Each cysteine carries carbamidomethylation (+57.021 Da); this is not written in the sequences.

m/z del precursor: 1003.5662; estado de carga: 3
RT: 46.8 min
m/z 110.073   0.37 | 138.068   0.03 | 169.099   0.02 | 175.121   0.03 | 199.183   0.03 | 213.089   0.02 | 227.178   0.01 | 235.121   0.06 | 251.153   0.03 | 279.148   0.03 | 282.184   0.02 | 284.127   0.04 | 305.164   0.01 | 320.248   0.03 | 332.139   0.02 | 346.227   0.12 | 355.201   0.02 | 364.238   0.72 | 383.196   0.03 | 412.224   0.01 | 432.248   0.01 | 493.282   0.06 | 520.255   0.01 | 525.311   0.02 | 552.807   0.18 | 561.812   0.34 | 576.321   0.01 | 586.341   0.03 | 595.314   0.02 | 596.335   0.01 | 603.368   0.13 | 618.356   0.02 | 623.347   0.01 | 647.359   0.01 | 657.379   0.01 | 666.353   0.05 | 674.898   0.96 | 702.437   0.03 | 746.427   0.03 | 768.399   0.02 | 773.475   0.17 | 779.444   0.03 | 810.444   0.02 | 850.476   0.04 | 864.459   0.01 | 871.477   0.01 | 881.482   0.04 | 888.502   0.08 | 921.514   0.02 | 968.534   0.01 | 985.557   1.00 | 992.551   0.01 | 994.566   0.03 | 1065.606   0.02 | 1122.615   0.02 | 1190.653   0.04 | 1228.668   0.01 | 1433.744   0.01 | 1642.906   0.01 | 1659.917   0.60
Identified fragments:
432.248 → y4
595.314 → y5
666.353 → y6
779.444 → y7
850.476 → y8
921.514 → y9
992.551 → y10
1190.653 → y12
1433.744 → y14
1659.917 → y16
Ranking:
#1 (ac)-KDAGVIAGLNVLRIINEPTAAAIAYGLDK (85%)
Modified residues: acetylation on the N-terminus
Theoretical neutral mass: 3007.6706 Da
Source protein: Heat shock 70 kDa protein 1-like (HSPA1L, P34931)
Location: 161-189
Residues the ladder does not order: K1-R13, N16-E17, P18-T19, G26-K29

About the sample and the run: Taxonomy: Homo sapiens. Fragmentation was done with HCD.